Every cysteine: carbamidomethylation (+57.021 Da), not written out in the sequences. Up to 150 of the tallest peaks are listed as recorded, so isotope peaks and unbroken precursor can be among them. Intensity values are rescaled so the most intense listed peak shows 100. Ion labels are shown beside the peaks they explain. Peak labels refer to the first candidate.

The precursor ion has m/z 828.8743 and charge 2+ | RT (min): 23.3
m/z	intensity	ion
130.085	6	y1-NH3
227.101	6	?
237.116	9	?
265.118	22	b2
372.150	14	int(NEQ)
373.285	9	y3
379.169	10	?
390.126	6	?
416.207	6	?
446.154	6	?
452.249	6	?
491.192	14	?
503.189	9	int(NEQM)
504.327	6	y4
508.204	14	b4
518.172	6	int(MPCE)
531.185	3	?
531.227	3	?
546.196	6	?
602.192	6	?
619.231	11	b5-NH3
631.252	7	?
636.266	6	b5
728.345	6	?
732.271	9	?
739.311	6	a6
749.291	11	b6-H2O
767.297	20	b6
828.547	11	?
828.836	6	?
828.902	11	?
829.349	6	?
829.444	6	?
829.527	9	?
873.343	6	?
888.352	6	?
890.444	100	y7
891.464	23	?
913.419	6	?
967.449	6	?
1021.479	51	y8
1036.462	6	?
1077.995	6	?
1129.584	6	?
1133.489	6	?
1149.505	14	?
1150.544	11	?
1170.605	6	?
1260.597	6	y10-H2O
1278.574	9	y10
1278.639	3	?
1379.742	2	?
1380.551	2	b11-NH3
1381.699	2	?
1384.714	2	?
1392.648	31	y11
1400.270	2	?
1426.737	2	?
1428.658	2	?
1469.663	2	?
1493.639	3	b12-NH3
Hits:
  TYNEQMPCEMLIK, high
Elemental formula: C70H113N17O23S3
Calculated mass: 1655.7357 Da
Mass error: -1.0 ppm
Share of listed intensity explained: 56%
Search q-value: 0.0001
Neutral mass: 1655.734 Da

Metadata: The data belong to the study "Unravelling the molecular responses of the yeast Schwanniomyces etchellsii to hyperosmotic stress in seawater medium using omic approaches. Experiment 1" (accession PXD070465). Recorded for this sample: organism: Schwanniomyces etchellsii; strain: CECT 11406; material: yeast cells. Digestion was done with trypsin. Which instrument? TripleTOF 6600+.